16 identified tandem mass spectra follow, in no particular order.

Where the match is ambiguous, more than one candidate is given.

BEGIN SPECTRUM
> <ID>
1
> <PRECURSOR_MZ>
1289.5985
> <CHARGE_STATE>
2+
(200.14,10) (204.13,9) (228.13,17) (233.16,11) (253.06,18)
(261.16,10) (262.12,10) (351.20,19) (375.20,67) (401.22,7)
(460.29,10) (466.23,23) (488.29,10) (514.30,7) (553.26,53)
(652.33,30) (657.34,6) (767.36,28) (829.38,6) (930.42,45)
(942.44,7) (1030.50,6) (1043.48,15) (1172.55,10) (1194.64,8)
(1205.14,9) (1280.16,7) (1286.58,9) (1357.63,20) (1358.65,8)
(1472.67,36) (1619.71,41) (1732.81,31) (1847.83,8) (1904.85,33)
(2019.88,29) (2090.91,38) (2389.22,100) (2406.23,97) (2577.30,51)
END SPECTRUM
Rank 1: LFNLADGDLFDANELYDVSDFGK (prob. 99%)
Elemental formula: C117H168N26O40
Peak assignments:
204.13  y2
351.20  y3
466.23  y4
553.26  y5
652.33  y6
767.36  y7
930.42  y8
1172.55  y10
1286.58  y11
1357.63  y12
1619.71  y14
1732.81  y15
1847.83  y16
1904.85  y17
2019.88  y18
2090.91  y19
261.16  b2
375.20  b3
488.29  b4
829.38  b8-NH3
942.44  b9-NH3
233.16  a2
460.29  a4
200.14  int NL-CO
228.13  int NL
262.12  int FN

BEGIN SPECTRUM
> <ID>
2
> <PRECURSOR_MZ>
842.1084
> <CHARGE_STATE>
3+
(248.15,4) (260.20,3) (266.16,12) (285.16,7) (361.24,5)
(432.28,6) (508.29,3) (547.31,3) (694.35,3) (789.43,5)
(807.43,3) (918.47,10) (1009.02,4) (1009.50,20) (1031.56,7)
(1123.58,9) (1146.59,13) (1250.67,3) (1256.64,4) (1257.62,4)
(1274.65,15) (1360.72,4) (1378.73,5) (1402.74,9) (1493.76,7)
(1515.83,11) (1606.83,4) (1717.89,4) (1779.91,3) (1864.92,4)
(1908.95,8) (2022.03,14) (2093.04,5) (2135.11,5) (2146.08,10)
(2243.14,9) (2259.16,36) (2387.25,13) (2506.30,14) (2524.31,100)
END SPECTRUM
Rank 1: HKLEGEISDLKQDIEELDATLK (prob. 99%)
Elemental formula: C109H182N28O40
Peak assignments:
260.20  y2
432.28  y4
547.31  y5
789.43  y7
918.47  y8
1031.56  y9
1146.59  y10
1274.65  y11
1402.74  y12
1515.83  y13
1717.89  y15
1009.02  y18^2+
2146.08  y19
2259.16  y20
2387.25  y21
266.16  b2
508.29  b4
694.35  b6
807.43  b7
1009.50  b9
1250.67  b11
1378.73  b12
1493.76  b13
1606.83  b14
1864.92  b16
2093.04  b18
1256.64  y11-H2O
1257.62  y11-NH3
248.15  b2-H2O
1360.72  b12-H2O
2524.31  p

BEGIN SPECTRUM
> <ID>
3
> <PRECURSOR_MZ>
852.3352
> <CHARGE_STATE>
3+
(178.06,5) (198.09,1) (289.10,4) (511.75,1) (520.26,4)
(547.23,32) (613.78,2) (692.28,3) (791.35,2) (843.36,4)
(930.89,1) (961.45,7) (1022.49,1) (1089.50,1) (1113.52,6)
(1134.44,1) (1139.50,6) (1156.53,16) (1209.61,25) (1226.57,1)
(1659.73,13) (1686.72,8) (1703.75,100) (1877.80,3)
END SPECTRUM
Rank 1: C(+57.02)QC(+57.02)NDFSC(+57.02)QEHQGLVC(+57.02)GGNER (prob. 90%)
Elemental formula: C98H151N35O38S4
Peak assignments:
692.28  y6
791.35  y7
961.45  y9
1089.50  y10
1226.57  y11
613.78  y11^2+
1877.80  y16
289.10  b2
930.89  y16-NH3^2+

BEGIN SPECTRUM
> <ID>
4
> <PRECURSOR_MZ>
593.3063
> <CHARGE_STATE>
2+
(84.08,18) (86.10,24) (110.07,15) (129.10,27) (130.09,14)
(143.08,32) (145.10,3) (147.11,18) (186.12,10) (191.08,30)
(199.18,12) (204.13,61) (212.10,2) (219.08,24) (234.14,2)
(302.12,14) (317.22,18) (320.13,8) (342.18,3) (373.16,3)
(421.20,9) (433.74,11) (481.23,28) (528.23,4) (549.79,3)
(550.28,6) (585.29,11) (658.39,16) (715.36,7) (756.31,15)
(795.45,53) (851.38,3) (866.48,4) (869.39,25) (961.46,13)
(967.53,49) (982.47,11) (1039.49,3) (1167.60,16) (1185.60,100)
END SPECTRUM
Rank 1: SMTAHNNLLGK (prob. 99%)
Elemental formula: C49H84N16O16S
Peak assignments:
147.11  y1
204.13  y2
317.22  y3
658.39  y6
795.45  y7
866.48  y8
433.74  y8^2+
967.53  y9
549.79  y10^2+
219.08  b2
320.13  b3
528.23  b5
756.31  b7
869.39  b8
982.47  b9
1039.49  b10
129.10  y1-H2O
130.09  y1-NH3
186.12  y2-H2O
302.12  b3-H2O
373.16  b4-H2O
851.38  b8-H2O
191.08  a2
1185.60  p
342.18  int NNL
84.08  imm K-NH3
86.10  imm L/I
110.07  imm H

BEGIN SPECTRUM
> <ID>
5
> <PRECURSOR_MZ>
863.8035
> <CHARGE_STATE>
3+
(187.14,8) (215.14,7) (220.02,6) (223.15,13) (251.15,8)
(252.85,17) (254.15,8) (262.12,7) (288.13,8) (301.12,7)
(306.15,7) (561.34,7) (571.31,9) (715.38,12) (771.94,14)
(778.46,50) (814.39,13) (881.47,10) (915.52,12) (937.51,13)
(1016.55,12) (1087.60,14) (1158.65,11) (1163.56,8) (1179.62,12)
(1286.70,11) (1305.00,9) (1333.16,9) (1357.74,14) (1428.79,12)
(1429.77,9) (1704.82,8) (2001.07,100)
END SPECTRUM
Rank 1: LTGFGIGALSMLAAQAATHPFLVFR (prob. 90%)
Elemental formula: C121H189N31O30S
Peak assignments:
778.46  y6
915.52  y7
1016.55  y8
1087.60  y9
1158.65  y10
1286.70  y11
1357.74  y12
1428.79  y13
2001.07  y19
215.14  b2
1179.62  y23-NH3^2+
254.15  b3-H2O
571.31  b6-H2O
187.14  a2
262.12  int GFG
288.13  int TGF-H2O
306.15  int TGF

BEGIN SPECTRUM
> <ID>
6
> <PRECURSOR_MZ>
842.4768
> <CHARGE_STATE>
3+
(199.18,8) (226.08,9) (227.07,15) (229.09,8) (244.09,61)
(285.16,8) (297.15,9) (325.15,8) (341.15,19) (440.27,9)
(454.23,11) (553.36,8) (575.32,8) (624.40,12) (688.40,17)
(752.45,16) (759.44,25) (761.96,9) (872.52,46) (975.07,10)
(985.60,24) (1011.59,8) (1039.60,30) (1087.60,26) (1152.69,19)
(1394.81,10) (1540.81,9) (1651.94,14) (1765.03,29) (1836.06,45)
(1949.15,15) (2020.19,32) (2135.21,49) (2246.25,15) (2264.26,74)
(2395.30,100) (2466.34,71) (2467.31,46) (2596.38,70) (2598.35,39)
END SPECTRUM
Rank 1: LLVGGFGLC(+57.02)GIPENLIIALNASGVK (prob. 90%)
Elemental formula: C115H193N29O32S
Peak assignments:
575.32  y6
688.40  y7
759.44  y8
872.52  y9
985.60  y10
1087.60  b11
1540.81  b15
2395.30  y24-NH3
199.18  a2
341.15  int PEN
454.23  int IPEN

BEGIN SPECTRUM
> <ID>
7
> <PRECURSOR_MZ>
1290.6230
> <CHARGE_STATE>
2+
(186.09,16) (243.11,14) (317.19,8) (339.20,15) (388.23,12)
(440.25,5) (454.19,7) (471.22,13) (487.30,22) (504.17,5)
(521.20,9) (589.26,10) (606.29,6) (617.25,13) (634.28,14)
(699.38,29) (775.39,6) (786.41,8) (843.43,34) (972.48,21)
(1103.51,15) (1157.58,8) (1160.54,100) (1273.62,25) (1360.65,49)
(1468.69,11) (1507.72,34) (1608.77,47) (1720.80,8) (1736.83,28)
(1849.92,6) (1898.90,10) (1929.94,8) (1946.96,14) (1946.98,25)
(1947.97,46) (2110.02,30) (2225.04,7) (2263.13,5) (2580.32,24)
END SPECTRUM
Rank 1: NAGIDYPIQTFSIGMEGSPDVAAAR (prob. 99%)
Elemental formula: C112H174N30O38S
Peak assignments:
317.19  y3
388.23  y4
487.30  y5
699.38  y7
786.41  y8
843.43  y9
1103.51  y11
1160.54  y12
1273.62  y13
1360.65  y14
1507.72  y15
1736.83  y17
1849.92  y18
1946.96  y19
2110.02  y20
2225.04  y21
186.09  b2
243.11  b3
471.22  b5
634.28  b6
972.48  b9
1608.77  b15
1929.94  y19-NH3
454.19  b5-NH3
617.25  b6-NH3
1720.80  b16-NH3
606.29  a6
339.20  int PIQ
440.25  int PIQT

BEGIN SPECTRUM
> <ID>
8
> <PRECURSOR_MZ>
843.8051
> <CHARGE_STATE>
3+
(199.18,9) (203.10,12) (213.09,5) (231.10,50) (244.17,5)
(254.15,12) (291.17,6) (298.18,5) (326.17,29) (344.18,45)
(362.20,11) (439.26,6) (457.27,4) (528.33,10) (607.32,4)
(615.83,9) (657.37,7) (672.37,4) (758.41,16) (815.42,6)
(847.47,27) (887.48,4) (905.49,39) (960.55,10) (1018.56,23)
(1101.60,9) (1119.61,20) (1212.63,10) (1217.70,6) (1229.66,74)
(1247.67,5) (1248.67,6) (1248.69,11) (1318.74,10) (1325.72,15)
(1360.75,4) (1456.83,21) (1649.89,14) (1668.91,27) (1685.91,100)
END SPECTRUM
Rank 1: GTLMELGISPIVTSGLIMQLLAGSK (prob. 90%)
Elemental formula: C112H197N27O34S2
Peak assignments:
291.17  y3
362.20  y4
847.47  y8
960.55  y9
1217.70  y12
1318.74  y13
815.42  b8
528.33  y10-H2O^2+
254.15  b3-H2O
244.17  a3

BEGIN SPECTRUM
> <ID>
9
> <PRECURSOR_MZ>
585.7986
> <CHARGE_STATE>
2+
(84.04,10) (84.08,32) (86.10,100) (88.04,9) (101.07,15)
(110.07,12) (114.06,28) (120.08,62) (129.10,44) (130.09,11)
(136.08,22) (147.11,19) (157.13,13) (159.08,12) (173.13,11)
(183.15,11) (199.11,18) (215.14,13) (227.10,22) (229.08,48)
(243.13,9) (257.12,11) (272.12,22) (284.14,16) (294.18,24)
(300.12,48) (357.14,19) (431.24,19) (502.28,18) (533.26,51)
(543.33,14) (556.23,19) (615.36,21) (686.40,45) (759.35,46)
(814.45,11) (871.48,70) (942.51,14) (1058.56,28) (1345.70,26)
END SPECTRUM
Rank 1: (+42.01)-ADAGQALAHFK (prob. 99%)
Elemental formula: C52H79N15O16
Peak assignments:
147.11  y1
294.18  y2
431.24  y3
502.28  y4
615.36  y5
686.40  y6
814.45  y7
871.48  y8
942.51  y9
114.06  b1
229.08  b2
300.12  b3
357.14  b4
556.23  b6
129.10  y1-H2O
130.09  y1-NH3
272.12  a3
257.12  int AGQ
84.04  imm Q-NH3
84.08  imm K-NH3
86.10  imm L/I
88.04  imm D
101.07  imm Q
110.07  imm H
120.08  imm F

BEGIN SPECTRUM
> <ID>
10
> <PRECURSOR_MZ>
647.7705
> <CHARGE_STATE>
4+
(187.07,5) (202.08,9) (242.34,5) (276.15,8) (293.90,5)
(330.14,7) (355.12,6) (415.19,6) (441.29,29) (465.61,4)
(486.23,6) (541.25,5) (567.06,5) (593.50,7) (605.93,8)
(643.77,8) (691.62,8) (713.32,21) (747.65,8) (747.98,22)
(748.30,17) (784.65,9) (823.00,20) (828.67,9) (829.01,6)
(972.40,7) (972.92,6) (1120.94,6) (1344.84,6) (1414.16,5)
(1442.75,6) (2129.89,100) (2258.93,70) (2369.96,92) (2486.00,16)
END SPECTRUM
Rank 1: NSQEGEEEGEREDEEKGNHEEK (prob. 90%)
Elemental formula: C100H154N32O49
Peak assignments:
276.15  y2
713.32  y6
691.62  y17^3+
2129.89  y18
2258.93  y19
202.08  b2
330.14  b3
2369.96  y20-NH3
187.07  int EG
415.19  int ERE

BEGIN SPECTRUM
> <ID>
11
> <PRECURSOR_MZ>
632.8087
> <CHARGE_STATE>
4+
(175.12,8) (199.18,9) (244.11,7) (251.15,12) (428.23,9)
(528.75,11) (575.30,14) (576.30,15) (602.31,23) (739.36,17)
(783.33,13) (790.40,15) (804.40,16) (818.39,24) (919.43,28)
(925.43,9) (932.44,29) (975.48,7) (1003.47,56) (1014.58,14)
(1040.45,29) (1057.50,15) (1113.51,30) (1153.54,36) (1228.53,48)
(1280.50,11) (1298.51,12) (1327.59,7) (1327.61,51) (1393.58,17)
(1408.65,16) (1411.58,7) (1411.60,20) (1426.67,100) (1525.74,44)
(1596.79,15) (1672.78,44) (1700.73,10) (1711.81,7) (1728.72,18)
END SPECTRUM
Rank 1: RAEAFGWNAVVVDGHDVEQIC(+57.02)R (prob. 99%)
Elemental formula: C109H166N34O34S
Peak assignments:
175.12  y1
576.30  y4
804.40  y6
919.43  y7
528.75  y8^2+
1113.51  y9
1228.53  y10
1327.61  y11
1426.67  y12
1525.74  y13
1596.79  y14
428.23  b4
575.30  b5
818.39  b7
932.44  b8
1003.47  b9
1408.65  y12-H2O
790.40  a7
975.48  a9
244.11  int GW

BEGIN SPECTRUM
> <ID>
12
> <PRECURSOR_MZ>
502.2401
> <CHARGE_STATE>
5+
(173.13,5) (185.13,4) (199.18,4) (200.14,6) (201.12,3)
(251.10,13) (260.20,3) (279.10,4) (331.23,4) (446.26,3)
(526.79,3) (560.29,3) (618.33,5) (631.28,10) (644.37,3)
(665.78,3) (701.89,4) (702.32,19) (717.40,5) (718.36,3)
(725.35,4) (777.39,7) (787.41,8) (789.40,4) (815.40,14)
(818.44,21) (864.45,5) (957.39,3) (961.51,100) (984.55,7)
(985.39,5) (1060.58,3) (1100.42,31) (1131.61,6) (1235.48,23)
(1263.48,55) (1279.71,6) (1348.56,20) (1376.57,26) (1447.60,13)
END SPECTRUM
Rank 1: DYFNNHHGDYLAVPFRDDALK (prob. 99%)
Elemental formula: C114H159N31O34
Peak assignments:
260.20  y2
331.23  y3
446.26  y4
717.40  y6
864.45  y7
961.51  y8
1060.58  y9
1131.61  y10
279.10  b2
985.39  b8
1100.42  b9
1263.48  b10
1376.57  b11
1447.60  b12
251.10  a2
957.39  a8
1235.48  a10
1348.56  a11
185.13  int LA
631.28  int PFRDD
702.32  int PFRDDA

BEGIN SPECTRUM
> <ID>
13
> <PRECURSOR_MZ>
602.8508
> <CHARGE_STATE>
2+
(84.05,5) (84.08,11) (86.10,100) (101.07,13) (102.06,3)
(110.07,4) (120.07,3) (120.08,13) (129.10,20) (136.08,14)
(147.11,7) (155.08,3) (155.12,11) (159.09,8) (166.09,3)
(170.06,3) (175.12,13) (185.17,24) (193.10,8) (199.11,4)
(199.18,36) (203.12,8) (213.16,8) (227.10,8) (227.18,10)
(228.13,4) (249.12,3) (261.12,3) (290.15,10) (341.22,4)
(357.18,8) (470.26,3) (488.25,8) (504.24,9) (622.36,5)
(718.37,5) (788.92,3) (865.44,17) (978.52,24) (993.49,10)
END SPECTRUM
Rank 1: IINELYQIAK (prob. 98%)
Elemental formula: C56H93N13O16
Peak assignments:
147.11  y1
622.36  y5
978.52  y8
227.18  b2
341.22  b3
470.26  b4
129.10  y1-H2O
199.18  a2
228.13  int IN
357.18  int INE
84.05  imm E-H2O
84.08  imm K-NH3
86.10  imm L/I
101.07  imm Q
102.06  imm E
136.08  imm Y

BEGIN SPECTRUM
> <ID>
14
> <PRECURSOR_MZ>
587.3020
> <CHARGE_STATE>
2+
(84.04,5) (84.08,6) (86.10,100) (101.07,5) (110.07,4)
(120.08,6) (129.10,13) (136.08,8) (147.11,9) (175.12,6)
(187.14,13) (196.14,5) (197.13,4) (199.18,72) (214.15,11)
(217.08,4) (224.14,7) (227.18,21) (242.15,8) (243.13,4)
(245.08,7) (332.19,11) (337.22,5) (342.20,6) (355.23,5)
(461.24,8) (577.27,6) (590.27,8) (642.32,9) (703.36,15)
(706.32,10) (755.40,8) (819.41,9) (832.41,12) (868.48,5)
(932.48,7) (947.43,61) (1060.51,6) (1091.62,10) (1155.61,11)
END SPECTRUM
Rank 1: LLDELEEGQK (prob. 99%)
Elemental formula: C50H84N12O20
Peak assignments:
147.11  y1
332.19  y3
461.24  y4
590.27  y5
703.36  y6
832.41  y7
947.43  y8
1060.51  y9
227.18  b2
342.20  b3
129.10  y1-H2O
199.18  a2
217.08  int DE-CO
243.13  int EL
245.08  int DE
84.04  imm E-H2O
84.08  imm K-NH3
86.10  imm L/I
101.07  imm Q

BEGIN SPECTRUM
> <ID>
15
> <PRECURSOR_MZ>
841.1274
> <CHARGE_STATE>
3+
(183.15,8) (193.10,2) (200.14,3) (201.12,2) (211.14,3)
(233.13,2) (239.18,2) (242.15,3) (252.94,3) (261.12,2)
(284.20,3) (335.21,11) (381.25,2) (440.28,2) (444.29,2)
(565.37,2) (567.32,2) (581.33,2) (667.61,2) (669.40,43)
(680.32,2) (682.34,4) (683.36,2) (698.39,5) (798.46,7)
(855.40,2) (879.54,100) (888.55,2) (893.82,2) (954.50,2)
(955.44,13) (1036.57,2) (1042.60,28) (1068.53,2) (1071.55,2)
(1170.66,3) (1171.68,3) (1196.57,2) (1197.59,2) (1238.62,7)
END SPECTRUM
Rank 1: VAIPLAEGVDASDLQYPIPQGVLR (prob. 90%)
Elemental formula: C114H185N29O35
Peak assignments:
444.29  y4
669.40  y6
335.21  y6^2+
879.54  y8
440.28  y8^2+
1042.60  y9
1170.66  y10
284.20  b3
381.25  b4
565.37  b6
1036.57  b11
1238.62  b13
183.15  int IP-CO
211.14  int IP
233.13  int YP-CO
242.15  int LQ
261.12  int YP
567.32  int PLAEGV

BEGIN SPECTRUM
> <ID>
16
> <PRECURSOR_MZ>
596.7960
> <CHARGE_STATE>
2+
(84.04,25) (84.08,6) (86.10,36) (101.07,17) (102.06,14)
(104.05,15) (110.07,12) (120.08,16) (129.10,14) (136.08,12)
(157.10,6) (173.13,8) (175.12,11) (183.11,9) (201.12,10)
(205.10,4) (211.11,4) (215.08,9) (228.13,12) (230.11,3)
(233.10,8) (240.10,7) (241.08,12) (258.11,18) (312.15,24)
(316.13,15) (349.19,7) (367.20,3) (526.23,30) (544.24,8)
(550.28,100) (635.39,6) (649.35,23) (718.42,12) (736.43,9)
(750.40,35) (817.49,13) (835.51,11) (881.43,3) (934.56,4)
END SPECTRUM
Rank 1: (-17.03)-QVTMTVPFMR (prob. 99%)
Elemental formula: C53H85N13O14S2
Peak assignments:
175.12  y1
550.28  y4
649.35  y5
750.40  y6
881.43  y7
211.11  b2
312.15  b3
544.24  b5
526.23  b5-H2O
84.04  a1
183.11  a2
173.13  int VT-CO
201.12  int VT
205.10  int TM-CO
215.08  int TM-H2O
233.10  int TM
101.07  imm Q
104.05  imm M
120.08  imm F

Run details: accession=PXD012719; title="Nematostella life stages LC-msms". The sample under study is from Nematostella vectensis. Proteolysis was carried out with trypsin. Data acquired on Q Exactive. Charge deconvolution was applied to those fragments whose charge was readable.